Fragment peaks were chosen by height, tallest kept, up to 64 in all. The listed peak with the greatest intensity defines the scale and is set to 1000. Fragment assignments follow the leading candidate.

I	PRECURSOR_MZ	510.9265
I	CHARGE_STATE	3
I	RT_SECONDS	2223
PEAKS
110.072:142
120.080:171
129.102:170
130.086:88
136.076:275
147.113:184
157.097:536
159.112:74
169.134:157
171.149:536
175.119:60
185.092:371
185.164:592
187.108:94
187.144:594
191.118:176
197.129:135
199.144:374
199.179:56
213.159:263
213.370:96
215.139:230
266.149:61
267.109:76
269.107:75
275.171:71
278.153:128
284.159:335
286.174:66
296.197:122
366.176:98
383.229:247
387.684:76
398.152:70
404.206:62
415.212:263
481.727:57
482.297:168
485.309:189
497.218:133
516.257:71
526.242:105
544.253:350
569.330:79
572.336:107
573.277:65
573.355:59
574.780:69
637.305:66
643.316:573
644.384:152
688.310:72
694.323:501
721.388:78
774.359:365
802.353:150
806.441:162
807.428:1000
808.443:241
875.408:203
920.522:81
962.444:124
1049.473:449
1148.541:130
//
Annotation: {"y1": 147.113, "y2": 278.153, "y3": 415.212, "y4": 544.253, "y5": 643.316, "y6": 774.359, "y6^2": 387.684, "y7": 875.408, "y8": 962.444, "y8^2": 481.727, "y9": 1049.473, "y10": 1148.541, "y10^2": 574.780, "b2": 185.092, "b3": 284.159, "b4": 383.229, "b5": 482.297, "b6": 569.330, "y1-18": 129.102, "y1-17": 130.086, "y4-18": 526.242, "b3-18": 266.149, "a2": 157.097, "internal VVS": 286.174, "internal PVV": 296.197, "internal VEH": 366.176, "internal EHM": 398.152, "internal MVEH": 497.218, "H immonium": 110.072}
Proposed sequence: SPVVVSSTMVEHMK
Match confidence: 99%
Modifications: none | Share of listed intensity explained: 45% | Bonds covered: 12 of 13 | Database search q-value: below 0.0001 | Observed mass: 1529.758 Da | Order taken from the database: S1-P2

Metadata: Derived from Maribacter sp. MAR_2009_72. Sample details: strain: MAR_2009_72 (DSM 29384); material: cells; medium: HaHa_100V with 0.3 g/L casamino acids; treatment: galactose; dose: 2 g/L; time: harvest at OD600 0.25. enzyme=trypsin. Fragment spectra were generated by HCD and measured on Q Exactive HF.